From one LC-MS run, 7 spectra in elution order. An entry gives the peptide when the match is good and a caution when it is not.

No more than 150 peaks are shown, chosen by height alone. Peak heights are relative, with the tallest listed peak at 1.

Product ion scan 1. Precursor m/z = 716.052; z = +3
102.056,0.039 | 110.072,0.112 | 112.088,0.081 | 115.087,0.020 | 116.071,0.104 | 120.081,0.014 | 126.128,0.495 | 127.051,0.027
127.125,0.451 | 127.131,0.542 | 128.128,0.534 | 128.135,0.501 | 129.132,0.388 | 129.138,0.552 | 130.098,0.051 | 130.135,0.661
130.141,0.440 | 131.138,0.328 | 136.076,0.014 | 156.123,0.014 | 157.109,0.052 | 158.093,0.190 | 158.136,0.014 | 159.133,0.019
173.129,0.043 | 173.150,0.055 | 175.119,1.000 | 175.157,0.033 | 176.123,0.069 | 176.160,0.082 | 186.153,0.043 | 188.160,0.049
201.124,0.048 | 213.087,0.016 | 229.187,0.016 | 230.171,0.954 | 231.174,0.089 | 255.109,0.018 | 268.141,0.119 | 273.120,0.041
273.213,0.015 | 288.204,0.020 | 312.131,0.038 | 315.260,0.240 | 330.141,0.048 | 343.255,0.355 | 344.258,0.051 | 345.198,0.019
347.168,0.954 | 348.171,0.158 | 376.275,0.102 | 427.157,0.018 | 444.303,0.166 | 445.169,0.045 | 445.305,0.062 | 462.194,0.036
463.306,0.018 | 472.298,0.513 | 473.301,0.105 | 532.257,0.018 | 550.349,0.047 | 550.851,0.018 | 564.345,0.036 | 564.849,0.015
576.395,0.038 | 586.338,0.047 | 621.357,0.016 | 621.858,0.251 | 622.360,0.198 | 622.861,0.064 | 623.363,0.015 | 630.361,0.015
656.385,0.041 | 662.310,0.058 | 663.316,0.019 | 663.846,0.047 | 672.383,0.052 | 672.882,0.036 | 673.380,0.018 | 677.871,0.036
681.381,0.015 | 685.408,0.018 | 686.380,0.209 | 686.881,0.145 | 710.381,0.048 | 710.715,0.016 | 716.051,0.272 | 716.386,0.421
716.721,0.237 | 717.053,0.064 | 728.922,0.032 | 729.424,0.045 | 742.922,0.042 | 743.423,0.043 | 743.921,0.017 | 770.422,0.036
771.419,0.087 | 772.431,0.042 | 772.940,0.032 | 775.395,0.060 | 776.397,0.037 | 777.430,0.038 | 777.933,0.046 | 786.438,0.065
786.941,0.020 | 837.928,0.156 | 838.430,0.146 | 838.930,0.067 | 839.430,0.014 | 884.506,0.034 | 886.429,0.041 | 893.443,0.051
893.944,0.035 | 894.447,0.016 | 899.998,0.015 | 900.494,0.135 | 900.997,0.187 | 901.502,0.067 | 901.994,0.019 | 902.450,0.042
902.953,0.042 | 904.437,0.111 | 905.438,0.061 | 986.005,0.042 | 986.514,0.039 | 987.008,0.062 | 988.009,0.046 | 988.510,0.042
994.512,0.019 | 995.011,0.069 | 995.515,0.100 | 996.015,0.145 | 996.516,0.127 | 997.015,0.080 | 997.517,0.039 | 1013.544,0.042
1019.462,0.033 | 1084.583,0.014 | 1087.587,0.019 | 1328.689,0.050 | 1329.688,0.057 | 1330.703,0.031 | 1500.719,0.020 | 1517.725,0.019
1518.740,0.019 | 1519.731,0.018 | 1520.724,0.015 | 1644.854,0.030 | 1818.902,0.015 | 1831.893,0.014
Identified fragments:
ion	m/z
immonium E	102.056
immonium R-NH3	112.088
tag reporter	126.128
tag reporter	127.125
tag reporter	127.131
tag reporter	128.128
tag reporter	128.135
tag reporter	129.132
tag reporter	129.138
tag reporter	130.135
tag reporter	130.141
tag reporter	131.138
y1-H2O	157.109
y1-NH3	158.093
IS-CO internal	173.129
y1	175.119
y1 iso1	176.123
IS internal	201.124
tag ion	230.171
tag ion iso1	231.174
y2-NH3	273.120
a1	315.260
y3-NH3	330.141
b1	343.255
b1 iso1	344.258
y3	347.168
y3 iso1	348.171
a2	444.303
y4-NH3	445.169
a2 iso1	445.305
y4	462.194
b2	472.298
b2 iso1	473.301
b6^2	564.345
b6^2 iso1	564.849
b7^2	621.858
b7^2 iso1	622.360
b7^2 iso2	622.861
b7^2 iso3	623.363
b4	656.385
y6	662.310
y6 iso1	663.316
b8-NH3^2	677.871
b8^2	686.380
b8^2 iso1	686.881
parent-NH3^3	710.381
parent-NH3^3 iso1	710.715
parent^3	716.051
parent^3 iso1	716.386
parent^3 iso2	716.721
parent^3 iso3	717.053
b9^2	742.922
b9^2 iso1	743.423
b9^2 iso2	743.921
b5	770.422
PSNK(+229.16)D internal	771.419
y7	775.395
y7 iso1	776.397
b10-H2O^2	777.430
b10-H2O^2 iso1	777.933
b10^2	786.438
b10^2 iso1	786.941
y13^2	837.928
y13^2 iso1	838.430
y13^2 iso2	838.930
y13^2 iso3	839.430
y8-H2O	886.429
y14-H2O^2	893.443
y14-H2O^2 iso1	893.944
y14-H2O^2 iso2	894.447
b12^2	900.494
b12^2 iso1	900.997
b12^2 iso2	901.502
y14^2	902.450
y14^2 iso1	902.953
y8	904.437
y8 iso1	905.438
y9	1019.462
Best candidate: (+229.16)-LEPSNK(+229.16)DEISIDGDR
Match probability: 75%

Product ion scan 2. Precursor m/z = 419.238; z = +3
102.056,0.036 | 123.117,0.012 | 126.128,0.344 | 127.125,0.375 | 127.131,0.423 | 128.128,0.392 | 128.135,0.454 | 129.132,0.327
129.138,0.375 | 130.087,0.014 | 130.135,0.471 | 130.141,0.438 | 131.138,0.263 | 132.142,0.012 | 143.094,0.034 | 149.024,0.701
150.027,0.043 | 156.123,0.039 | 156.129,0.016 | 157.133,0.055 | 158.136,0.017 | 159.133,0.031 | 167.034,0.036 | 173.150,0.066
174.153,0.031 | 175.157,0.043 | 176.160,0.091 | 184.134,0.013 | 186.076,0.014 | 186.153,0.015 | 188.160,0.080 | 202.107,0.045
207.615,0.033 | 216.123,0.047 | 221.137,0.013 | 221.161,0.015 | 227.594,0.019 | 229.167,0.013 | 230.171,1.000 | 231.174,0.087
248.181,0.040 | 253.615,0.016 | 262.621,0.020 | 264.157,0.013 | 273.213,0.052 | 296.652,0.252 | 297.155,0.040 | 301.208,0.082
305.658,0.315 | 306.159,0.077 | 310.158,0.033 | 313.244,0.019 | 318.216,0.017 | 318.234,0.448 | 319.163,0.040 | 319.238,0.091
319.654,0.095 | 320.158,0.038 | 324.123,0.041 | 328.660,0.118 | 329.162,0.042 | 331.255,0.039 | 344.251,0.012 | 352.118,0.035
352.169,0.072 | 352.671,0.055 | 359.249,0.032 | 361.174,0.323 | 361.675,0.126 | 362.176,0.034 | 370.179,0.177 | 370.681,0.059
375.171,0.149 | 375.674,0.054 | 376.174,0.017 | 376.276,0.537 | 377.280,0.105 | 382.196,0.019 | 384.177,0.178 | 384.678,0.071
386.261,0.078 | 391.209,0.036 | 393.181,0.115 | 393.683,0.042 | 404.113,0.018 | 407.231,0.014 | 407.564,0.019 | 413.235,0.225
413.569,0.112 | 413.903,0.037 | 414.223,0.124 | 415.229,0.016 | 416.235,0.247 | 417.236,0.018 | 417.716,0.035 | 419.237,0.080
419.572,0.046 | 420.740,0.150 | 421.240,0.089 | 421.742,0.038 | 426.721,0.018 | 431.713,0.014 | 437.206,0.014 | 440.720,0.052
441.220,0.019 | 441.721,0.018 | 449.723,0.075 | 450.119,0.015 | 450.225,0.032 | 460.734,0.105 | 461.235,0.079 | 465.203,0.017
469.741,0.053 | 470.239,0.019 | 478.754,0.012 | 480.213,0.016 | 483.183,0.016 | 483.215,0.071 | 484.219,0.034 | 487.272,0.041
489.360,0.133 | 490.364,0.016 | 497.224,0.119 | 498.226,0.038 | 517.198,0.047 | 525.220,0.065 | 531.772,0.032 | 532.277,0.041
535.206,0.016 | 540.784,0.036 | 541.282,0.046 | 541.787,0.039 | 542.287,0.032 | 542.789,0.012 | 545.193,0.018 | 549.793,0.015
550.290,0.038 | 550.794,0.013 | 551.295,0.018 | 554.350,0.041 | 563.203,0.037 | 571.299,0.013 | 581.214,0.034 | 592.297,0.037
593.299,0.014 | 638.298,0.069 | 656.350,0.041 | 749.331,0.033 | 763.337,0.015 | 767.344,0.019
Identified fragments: no assignments
Best candidate: unidentified

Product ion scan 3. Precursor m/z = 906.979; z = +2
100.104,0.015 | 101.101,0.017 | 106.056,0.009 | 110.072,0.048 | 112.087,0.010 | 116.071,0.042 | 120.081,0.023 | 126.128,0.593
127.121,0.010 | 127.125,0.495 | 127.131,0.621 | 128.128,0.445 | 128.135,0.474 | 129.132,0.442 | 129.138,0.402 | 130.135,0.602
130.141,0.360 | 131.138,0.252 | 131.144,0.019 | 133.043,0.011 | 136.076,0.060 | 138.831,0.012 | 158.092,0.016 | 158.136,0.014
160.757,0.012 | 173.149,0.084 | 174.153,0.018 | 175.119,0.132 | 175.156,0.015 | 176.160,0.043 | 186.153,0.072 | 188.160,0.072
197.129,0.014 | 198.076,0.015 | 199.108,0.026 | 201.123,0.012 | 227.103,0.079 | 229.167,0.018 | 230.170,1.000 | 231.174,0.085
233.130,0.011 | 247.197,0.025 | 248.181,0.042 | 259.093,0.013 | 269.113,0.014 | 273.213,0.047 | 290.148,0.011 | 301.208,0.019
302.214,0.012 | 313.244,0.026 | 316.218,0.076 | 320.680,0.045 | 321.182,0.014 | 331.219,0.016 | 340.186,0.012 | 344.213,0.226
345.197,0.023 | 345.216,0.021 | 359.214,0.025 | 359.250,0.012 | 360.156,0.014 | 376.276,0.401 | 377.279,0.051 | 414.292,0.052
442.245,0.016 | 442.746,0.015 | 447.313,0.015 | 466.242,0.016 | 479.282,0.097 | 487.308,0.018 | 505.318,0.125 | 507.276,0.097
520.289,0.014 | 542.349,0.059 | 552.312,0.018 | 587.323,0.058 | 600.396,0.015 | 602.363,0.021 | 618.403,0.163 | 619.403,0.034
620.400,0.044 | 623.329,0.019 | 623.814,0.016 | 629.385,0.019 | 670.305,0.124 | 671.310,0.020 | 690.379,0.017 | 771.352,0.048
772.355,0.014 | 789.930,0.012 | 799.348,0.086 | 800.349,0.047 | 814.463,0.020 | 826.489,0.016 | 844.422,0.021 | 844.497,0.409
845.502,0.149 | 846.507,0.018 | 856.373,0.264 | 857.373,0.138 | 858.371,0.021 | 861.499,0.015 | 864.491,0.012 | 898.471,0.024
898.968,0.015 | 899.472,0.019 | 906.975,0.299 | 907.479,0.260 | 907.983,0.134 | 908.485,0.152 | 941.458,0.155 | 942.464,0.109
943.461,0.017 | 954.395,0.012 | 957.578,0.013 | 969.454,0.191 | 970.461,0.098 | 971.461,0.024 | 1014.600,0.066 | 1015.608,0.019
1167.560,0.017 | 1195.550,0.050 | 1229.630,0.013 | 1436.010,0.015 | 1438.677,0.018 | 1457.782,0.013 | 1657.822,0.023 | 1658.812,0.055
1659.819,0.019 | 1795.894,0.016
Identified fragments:
ion	m/z
tag reporter	126.128
tag reporter	127.121
tag reporter	127.125
tag reporter	127.131
tag reporter	128.128
tag reporter	128.135
tag reporter	129.132
tag reporter	129.138
tag reporter	130.135
tag reporter	130.141
tag reporter	131.138
tag reporter	131.144
immonium Y	136.076
PE-CO internal	199.108
PE internal	227.103
tag ion	230.170
tag ion iso1	231.174
a1	316.218
LPE internal	340.186
b1	344.213
b1 iso1	345.216
y1-NH3	359.250
y1	376.276
y1 iso1	377.279
a2	479.282
y2-H2O	487.308
y2	505.318
b2	507.276
y3-H2O	600.396
y3	618.403
y3 iso1	619.403
b3	670.305
b3 iso1	671.310
a4	771.352
a4 iso1	772.355
b4	799.348
b4 iso1	800.349
y5-H2O	826.489
y5	844.497
y5 iso1	845.502
y5 iso2	846.507
b5	856.373
b5 iso1	857.373
b5 iso2	858.371
parent-NH3^2	898.471
parent-NH3^2 iso1	898.968
parent-NH3^2 iso2	899.472
parent^2	906.975
parent^2 iso1	907.479
parent^2 iso2	907.983
parent^2 iso3	908.485
a6	941.458
a6 iso1	942.464
a6 iso2	943.461
y6	957.578
b6	969.454
b6 iso1	970.461
b6 iso2	971.461
y7	1014.600
y7 iso1	1015.608
a8	1167.560
b8	1195.550
Best candidate: (+229.16)-NYM(+31.99)EGLPELEK(+229.16)
Match probability: 90%

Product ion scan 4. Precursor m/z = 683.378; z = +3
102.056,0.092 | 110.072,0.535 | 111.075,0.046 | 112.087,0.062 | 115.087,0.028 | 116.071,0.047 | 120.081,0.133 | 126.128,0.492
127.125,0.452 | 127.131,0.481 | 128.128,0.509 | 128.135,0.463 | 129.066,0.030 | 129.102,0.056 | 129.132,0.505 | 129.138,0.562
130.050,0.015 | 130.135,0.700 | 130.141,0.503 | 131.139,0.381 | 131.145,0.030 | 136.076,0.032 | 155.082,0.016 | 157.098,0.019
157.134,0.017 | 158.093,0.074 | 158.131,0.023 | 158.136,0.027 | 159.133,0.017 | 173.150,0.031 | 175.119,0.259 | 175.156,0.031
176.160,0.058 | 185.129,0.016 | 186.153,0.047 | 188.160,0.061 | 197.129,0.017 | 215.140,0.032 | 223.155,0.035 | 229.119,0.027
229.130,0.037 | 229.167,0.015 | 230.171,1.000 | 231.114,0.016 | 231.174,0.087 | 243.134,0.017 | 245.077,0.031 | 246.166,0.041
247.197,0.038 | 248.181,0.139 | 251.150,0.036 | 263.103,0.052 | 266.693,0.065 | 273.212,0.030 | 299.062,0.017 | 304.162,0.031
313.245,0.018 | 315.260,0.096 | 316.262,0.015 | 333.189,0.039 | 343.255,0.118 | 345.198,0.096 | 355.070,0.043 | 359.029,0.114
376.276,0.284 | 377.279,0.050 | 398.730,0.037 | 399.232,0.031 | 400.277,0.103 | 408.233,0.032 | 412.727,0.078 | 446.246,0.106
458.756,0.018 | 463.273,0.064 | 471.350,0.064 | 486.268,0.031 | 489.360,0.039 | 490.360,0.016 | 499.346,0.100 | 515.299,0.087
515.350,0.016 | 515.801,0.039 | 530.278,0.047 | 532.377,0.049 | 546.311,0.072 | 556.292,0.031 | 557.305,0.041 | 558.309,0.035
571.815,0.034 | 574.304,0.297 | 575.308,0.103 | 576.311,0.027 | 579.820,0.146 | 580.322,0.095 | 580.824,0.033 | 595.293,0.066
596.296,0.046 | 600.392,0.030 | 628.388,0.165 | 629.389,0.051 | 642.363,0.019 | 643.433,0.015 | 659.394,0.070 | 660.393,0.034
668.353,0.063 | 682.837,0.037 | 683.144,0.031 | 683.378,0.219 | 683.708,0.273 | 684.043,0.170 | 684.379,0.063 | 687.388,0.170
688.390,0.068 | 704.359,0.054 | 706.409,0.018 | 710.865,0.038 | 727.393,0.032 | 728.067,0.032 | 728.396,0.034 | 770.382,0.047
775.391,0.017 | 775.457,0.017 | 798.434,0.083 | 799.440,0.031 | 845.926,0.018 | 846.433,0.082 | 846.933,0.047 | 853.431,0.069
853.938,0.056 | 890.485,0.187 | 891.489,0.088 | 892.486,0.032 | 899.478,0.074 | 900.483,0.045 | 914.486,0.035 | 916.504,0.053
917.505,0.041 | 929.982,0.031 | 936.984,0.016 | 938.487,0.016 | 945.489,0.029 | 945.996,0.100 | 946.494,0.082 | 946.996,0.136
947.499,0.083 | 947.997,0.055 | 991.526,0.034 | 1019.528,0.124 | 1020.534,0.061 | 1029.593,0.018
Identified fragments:
ion	m/z
immonium E	102.056
immonium R-NH3	112.087
immonium F	120.081
tag reporter	126.128
tag reporter	127.125
tag reporter	127.131
tag reporter	128.128
tag reporter	128.135
tag reporter	129.132
tag reporter	129.138
tag reporter	130.135
tag reporter	130.141
tag reporter	131.139
tag reporter	131.145
tag ion	230.171
tag ion iso1	231.174
y2^2	266.693
a1	315.260
a1 iso1	316.262
b1	343.255
y1	376.276
y1 iso1	377.279
b2	400.277
y5^2	408.233
y6^2	458.756
a3	471.350
b3	499.346
y7^2	515.299
y2-NH3	515.350
y7^2 iso1	515.801
y2	532.377
y8^2	579.820
y8^2 iso1	580.322
y8^2 iso2	580.824
a4	600.392
b4	628.388
b4 iso1	629.389
parent^3	683.378
parent^3 iso1	683.708
parent^3 iso2	684.043
parent^3 iso3	684.379
y10^2	710.865
y4-NH3	727.393
y11^2	775.391
b5	775.457
y5-NH3	798.434
y5-NH3 iso1	799.440
y13^2	853.431
y13^2 iso1	853.938
b6	890.485
b6 iso1	891.489
b6 iso2	892.486
y6-NH3	899.478
y6-NH3 iso1	900.483
y6	916.504
y6 iso1	917.505
a7	991.526
b7	1019.528
b7 iso1	1020.534
y7	1029.593
Best candidate: (+229.16)-LGVEFDEITAD(-18.01)DRK(+229.16)
Match probability: 45%
Other possibilities: (+229.16)-LGVEFDEITADD(-18.01)RK(+229.16) (prob. 45%)
Too few site-determining ions to place the modification firmly.

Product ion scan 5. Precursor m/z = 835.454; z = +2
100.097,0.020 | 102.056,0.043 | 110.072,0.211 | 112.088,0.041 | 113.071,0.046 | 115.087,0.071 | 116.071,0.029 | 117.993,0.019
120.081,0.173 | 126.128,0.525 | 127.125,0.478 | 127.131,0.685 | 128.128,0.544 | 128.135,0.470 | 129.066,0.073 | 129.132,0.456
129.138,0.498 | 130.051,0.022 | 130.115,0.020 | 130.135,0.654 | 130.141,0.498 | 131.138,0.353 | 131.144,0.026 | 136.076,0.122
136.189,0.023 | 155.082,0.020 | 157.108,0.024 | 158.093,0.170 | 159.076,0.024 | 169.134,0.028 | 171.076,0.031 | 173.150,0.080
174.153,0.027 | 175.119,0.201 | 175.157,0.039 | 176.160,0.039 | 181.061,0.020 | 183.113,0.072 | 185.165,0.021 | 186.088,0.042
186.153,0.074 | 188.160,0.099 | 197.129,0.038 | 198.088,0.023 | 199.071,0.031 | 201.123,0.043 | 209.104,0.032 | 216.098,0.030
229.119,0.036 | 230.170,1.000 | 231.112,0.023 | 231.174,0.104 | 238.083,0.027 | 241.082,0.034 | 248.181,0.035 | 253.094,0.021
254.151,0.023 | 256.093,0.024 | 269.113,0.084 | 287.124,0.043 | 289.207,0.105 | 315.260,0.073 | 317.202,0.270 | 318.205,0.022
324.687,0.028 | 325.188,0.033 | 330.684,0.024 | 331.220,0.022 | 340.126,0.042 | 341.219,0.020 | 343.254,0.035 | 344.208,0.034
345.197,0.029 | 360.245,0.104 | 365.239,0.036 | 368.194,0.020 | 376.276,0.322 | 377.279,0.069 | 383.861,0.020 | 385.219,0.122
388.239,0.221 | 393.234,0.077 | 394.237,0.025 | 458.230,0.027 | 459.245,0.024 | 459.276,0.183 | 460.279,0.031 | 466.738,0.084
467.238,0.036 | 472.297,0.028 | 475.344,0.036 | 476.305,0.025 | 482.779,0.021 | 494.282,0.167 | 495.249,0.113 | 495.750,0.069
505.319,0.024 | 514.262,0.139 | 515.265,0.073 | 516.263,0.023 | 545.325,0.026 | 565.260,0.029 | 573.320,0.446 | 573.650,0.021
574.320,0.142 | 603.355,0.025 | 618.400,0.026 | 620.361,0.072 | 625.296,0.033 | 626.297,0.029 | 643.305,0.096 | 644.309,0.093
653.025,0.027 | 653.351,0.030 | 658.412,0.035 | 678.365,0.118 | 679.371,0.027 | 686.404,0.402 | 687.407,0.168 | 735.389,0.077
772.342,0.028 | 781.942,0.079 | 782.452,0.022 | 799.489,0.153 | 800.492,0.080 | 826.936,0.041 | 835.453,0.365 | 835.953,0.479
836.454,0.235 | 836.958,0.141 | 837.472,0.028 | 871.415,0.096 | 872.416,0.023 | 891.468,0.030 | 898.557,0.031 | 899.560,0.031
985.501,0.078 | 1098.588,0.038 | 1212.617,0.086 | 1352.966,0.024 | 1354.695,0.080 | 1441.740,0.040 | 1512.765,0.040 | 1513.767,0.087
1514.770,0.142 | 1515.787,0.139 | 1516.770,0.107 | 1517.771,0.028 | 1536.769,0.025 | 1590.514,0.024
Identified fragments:
ion	m/z
immonium E	102.056
immonium R-NH3	112.088
tag reporter	126.128
tag reporter	127.125
tag reporter	127.131
tag reporter	128.128
tag reporter	128.135
tag reporter	129.132
tag reporter	129.138
tag reporter	130.135
tag reporter	130.141
tag reporter	131.138
tag reporter	131.144
y1-H2O	157.108
y1-NH3	158.093
y1	175.119
tag ion	230.170
tag ion iso1	231.174
a1	289.207
b1	317.202
b1 iso1	318.205
NLI internal	341.219
a2	360.245
y3-NH3	368.194
y3	385.219
b2	388.239
b3	459.276
b3 iso1	460.279
y4	514.262
y4 iso1	515.265
a4	545.325
b4	573.320
b4 iso1	574.320
y5-H2O	625.296
y5	643.305
a5	658.412
b5	686.404
b5 iso1	687.407
y6	772.342
b6	799.489
b6 iso1	800.492
parent-NH3^2	826.936
parent^2	835.453
parent^2 iso1	835.953
parent^2 iso2	836.454
parent^2 iso3	836.958
y7	871.415
y7 iso1	872.416
b7	898.557
b7 iso1	899.560
Best candidate: (+229.16)-SAANLIVEEED(-18.01)LR
Match probability: 85%

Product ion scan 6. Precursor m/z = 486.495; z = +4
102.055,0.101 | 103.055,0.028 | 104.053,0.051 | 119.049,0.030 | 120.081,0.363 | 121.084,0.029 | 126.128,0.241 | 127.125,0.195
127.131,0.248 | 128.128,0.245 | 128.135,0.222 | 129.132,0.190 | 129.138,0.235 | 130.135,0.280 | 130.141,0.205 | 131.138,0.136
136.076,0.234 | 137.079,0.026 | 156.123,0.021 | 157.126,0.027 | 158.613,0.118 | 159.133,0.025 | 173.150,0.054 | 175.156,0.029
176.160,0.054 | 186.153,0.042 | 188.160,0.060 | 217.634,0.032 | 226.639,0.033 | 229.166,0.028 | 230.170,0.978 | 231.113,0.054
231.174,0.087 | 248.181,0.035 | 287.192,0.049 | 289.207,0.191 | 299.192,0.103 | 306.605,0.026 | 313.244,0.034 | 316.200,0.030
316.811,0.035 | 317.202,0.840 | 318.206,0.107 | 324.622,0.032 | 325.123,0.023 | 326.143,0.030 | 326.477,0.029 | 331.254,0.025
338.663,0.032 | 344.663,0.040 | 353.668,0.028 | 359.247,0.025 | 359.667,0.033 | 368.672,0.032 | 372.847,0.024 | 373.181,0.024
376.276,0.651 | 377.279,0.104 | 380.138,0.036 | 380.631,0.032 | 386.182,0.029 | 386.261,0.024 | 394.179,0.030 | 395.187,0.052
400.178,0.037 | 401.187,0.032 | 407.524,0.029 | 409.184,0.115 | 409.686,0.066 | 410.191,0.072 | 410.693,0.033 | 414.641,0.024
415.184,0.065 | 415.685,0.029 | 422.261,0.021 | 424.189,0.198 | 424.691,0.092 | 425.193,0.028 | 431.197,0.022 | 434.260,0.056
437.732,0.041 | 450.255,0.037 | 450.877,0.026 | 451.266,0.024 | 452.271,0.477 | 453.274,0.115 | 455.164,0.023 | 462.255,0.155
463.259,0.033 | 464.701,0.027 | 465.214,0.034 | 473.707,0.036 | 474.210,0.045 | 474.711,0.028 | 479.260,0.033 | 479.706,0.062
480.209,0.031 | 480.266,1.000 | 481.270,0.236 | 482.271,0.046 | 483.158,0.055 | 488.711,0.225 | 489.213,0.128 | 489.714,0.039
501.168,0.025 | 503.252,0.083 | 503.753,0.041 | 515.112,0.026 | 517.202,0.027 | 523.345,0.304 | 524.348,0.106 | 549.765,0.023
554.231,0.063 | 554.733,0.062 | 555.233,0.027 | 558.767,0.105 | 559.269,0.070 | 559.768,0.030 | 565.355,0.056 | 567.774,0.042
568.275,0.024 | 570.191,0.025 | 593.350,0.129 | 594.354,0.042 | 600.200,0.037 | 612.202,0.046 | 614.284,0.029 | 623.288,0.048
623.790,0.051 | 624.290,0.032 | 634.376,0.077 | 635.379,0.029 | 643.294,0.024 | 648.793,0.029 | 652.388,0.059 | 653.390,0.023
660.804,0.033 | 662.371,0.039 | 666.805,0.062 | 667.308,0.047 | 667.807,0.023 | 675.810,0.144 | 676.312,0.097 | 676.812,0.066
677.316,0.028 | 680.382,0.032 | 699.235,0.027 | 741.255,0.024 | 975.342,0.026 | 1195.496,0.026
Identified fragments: no assignments
Best candidate: not identified

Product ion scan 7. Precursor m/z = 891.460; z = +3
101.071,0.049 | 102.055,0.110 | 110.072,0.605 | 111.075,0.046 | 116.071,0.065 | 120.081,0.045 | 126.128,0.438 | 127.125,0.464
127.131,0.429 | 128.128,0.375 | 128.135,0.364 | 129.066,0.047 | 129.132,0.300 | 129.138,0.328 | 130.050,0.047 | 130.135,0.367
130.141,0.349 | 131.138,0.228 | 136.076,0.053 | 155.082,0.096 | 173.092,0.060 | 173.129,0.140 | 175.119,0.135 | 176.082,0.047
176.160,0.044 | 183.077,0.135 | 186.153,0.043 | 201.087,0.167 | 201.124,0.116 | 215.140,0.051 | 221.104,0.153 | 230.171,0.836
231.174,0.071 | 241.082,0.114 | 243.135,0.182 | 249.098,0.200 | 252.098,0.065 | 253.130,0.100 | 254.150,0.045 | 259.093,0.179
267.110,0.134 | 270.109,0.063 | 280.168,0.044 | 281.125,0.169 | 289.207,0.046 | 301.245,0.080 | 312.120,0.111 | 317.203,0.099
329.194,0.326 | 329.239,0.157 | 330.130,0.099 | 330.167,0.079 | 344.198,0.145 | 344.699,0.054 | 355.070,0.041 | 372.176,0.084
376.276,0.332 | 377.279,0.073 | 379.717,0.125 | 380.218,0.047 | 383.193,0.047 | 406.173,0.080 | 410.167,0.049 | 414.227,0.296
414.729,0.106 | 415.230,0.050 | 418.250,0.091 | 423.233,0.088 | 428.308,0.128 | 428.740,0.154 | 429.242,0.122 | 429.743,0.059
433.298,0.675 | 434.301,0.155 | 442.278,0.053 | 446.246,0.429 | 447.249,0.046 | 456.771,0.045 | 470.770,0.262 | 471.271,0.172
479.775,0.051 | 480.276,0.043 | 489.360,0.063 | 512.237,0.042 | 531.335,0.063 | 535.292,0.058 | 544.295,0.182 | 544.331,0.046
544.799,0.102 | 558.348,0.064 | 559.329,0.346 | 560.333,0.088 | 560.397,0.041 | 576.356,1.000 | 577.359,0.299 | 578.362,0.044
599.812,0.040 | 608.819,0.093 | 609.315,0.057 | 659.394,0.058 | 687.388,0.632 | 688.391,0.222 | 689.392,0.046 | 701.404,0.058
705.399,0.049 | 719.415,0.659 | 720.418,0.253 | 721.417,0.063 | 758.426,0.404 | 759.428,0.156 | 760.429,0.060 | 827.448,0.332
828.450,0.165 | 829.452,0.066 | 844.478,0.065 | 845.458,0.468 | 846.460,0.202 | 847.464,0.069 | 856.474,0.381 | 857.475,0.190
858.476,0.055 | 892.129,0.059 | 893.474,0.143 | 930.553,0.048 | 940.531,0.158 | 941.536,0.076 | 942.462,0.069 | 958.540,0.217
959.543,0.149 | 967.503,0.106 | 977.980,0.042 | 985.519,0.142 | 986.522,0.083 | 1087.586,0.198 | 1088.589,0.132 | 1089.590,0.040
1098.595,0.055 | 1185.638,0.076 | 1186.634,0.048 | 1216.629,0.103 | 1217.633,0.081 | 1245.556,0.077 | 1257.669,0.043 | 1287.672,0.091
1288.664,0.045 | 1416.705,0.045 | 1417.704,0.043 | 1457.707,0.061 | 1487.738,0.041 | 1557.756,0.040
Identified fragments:
ion	m/z
immonium Q	101.071
immonium E	102.055
immonium H	110.072
immonium H iso1	111.075
tag reporter	126.128
tag reporter	127.125
tag reporter	127.131
tag reporter	128.128
tag reporter	128.135
tag reporter	129.132
tag reporter	129.138
tag reporter	130.135
tag reporter	130.141
tag reporter	131.138
EA-CO internal	173.092
SL-CO internal	173.129
EA-H2O internal	183.077
EA internal	201.087
SL internal	201.124
EL-CO internal	215.140
tag ion	230.171
tag ion iso1	231.174
EE-H2O internal	241.082
EL internal	243.135
EH-H2O internal	249.098
HE(+14.02)-CO internal	253.130
EE internal	259.093
EH internal	267.110
y3-NH3^2	280.168
HE(+14.02) internal	281.125
a1	289.207
EEA-H2O internal	312.120
b1	317.203
EEA internal	330.130
SLE internal	330.167
LEE internal	372.176
y1	376.276
y1 iso1	377.279
EHE(+14.02) internal	410.167
a2	418.250
y5^2	428.740
y5^2 iso1	429.242
y5^2 iso2	429.743
y2	433.298
y2 iso1	434.301
b2	446.246
b2 iso1	447.249
a3	531.335
y3-H2O	558.348
b3	559.329
b3 iso1	560.333
y3	576.356
y3 iso1	577.359
y3 iso2	578.362
a4	659.394
b4	687.388
b4 iso1	688.391
b4 iso2	689.392
y4-H2O	701.404
y4	719.415
y4 iso1	720.418
y4 iso2	721.417
b5	758.426
b5 iso1	759.428
b5 iso2	760.429
b6-H2O	827.448
b6-H2O iso1	828.450
b6-H2O iso2	829.452
b6	845.458
b6 iso1	846.460
b6 iso2	847.464
y5	856.474
y5 iso1	857.475
y5 iso2	858.476
a7	930.553
b7-H2O	940.531
b7-H2O iso1	941.536
b7	958.540
b7 iso1	959.543
y6-H2O	967.503
y6	985.519
y6 iso1	986.522
b8	1087.586
b8 iso1	1088.589
b8 iso2	1089.590
y7	1098.595
y8	1185.638
y8 iso1	1186.634
b9	1216.629
b9 iso1	1217.633
b10	1287.672
b11	1416.705
b11 iso1	1417.704
b12	1487.738
b13-NH3	1557.756
Best candidate: (+229.16)-SELQASLEEAEASLEHE(+14.02)E(+14.02)GK(+229.16)
Match probability: 90%

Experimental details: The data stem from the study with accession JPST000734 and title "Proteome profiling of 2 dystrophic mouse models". The analysed material came from Mus musculus. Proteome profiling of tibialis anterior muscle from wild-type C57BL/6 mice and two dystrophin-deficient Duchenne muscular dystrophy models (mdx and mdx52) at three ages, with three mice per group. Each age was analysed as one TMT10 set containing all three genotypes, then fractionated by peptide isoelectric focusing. Experimental condition: strain: C57BL/6 background; material: tibialis anterior muscle; health: mixed: healthy and Duchenne muscular dystrophy models; time: 80 weeks of age; multiplexed genotypes: wild type, mdx, mdx52 (3 mice each); fraction: IEF fraction 37. Proteolytic enzyme: trypsin. Recorded with HCD fragmentation (instrument: Q Exactive).